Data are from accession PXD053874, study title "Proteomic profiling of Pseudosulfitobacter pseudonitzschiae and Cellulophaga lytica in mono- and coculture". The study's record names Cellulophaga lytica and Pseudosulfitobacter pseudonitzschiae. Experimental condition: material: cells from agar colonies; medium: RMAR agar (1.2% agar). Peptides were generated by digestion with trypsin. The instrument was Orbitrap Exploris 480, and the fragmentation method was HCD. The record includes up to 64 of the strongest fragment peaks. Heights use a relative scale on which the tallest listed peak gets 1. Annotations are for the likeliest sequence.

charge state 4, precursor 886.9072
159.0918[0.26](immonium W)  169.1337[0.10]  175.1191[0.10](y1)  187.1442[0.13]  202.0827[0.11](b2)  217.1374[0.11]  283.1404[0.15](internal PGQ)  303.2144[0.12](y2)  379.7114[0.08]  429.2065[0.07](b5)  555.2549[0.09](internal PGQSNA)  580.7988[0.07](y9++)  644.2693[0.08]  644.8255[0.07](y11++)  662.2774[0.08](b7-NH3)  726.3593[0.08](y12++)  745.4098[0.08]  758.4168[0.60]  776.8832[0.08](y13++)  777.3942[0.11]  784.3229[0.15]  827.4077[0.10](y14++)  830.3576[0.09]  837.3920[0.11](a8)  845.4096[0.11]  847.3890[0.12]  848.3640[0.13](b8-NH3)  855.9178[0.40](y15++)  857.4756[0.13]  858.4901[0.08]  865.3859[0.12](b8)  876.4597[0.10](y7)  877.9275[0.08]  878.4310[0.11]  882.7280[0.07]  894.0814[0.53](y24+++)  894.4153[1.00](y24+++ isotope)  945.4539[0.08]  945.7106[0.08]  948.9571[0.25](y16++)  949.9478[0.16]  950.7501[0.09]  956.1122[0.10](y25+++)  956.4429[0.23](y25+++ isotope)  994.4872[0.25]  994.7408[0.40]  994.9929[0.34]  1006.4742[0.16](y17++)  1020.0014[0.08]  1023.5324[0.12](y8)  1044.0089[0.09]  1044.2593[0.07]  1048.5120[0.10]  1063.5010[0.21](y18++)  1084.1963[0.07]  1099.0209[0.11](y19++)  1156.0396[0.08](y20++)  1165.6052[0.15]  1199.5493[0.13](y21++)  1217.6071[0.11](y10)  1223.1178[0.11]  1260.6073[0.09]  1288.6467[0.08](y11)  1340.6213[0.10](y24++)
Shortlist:
1. SNGGLSYWPGQSNANDWGTTYAGHFMLEAEKR [99%]
PTMs: none; Chemical formula: C156H222N44O50S; Theoretical neutral mass: 3543.5902 Da; Precursor mass error: +2.7 ppm; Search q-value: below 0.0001; Precursor neutral mass: 3543.600 Da; Residues the ladder does not order: S1-N2, G3-L5, S6-Y7, P9-Q11, M26-E30